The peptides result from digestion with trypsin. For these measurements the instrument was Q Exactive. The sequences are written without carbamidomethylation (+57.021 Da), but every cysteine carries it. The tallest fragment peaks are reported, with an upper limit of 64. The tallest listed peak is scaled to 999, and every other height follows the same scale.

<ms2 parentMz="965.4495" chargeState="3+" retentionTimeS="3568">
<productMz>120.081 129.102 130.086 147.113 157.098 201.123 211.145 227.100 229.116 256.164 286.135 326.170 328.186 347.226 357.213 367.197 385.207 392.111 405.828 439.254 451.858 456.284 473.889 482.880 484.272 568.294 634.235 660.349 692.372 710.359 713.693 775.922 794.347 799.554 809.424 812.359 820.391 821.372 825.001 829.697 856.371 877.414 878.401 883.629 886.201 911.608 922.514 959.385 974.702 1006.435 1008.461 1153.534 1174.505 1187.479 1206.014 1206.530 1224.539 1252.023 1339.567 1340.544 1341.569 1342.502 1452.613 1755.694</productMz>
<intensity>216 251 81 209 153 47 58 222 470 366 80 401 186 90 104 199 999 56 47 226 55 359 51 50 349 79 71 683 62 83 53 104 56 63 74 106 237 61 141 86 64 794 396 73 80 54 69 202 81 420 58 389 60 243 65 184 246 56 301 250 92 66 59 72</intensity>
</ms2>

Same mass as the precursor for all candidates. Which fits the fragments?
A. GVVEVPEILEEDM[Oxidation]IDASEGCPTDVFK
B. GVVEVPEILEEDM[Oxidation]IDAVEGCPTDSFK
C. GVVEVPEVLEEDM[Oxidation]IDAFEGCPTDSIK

Chosen: C (GVVEVPEVLEEDM[Oxidation]IDAFEGCPTDSIK).

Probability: 99%
Peak assignments: 385.207 [b4], 877.414 [y8], 660.349 [y6], 229.116 [internal-VE], 1006.435 [y9], 326.170 [internal-EVP], 1153.534 [y10], 256.164 [b3], 484.272 [b5], 1339.567 [y12], 129.102 [a2], 1224.539 [y11], 820.391 [y7], 439.254 [internal-PEVL], 227.100 [internal-PE], 120.081 [F immonium], 147.113 [y1], 367.197 [b4-H2O], 328.186 [internal-VVE], 1206.530 [y11-H2O], 157.098 [b2], 357.213 [a4], 347.226 [y3], 710.359 [b7], 130.086 [y1-NH3], 568.294 [internal-PEVLE], 809.424 [b8], 922.514 [b9], 1206.014 [y21++], 692.372 [b7-H2O], 392.111 [internal-EDM[Oxidation]], 201.123 [internal-SI]